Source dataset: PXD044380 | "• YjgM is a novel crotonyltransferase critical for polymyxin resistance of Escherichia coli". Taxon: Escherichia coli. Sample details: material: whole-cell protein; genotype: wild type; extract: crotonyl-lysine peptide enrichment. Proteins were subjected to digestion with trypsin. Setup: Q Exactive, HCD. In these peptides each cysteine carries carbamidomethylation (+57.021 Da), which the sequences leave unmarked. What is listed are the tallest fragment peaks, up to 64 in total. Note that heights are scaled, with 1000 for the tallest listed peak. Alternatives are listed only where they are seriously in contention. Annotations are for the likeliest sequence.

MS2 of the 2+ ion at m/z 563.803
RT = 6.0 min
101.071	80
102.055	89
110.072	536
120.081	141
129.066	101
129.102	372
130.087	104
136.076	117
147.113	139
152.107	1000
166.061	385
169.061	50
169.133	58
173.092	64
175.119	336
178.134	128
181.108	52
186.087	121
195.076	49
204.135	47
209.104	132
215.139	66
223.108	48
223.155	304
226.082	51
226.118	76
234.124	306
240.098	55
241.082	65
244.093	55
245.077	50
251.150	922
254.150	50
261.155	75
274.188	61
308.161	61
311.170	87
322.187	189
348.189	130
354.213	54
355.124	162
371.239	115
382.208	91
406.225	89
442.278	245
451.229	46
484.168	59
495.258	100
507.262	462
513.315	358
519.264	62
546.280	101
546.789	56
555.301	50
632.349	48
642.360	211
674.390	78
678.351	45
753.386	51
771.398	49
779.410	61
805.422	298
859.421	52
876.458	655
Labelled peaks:
* 147.113 = y1
* 261.155 = y2
* 348.189 = y3
* 495.258 = y4
* 805.422 = y7
* 876.458 = y8
* 507.262 = y9^2
* 251.150 = b2
* 322.187 = b3
* 632.349 = b6
* 129.102 = y1-18
* 130.087 = y1-17
* 223.155 = a2
* 101.071 = internal AG-28
* 129.066 = internal AG
* 181.108 = internal HA-28
* 186.087 = internal AGG
* 209.104 = internal HA
* 254.150 = internal GK[+68.0262]
* 311.170 = internal GGK[+68.0262]
* 382.208 = internal AGGK[+68.0262]
* 110.072 = H immonium
* 120.081 = F immonium
Sequence: LHAGGK[+68.0262]FSNK (0.99)
PTMs: crotonylation on K6
Molecular formula: C51H79N15O14
Theoretical neutral mass: 1125.5931 Da
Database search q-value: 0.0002
Source protein: DNA topoisomerase 4 subunit B (parE, P20083)
Protein's organism: Escherichia coli
Observed mass: 1125.591 Da
Order taken from the database: G4-K6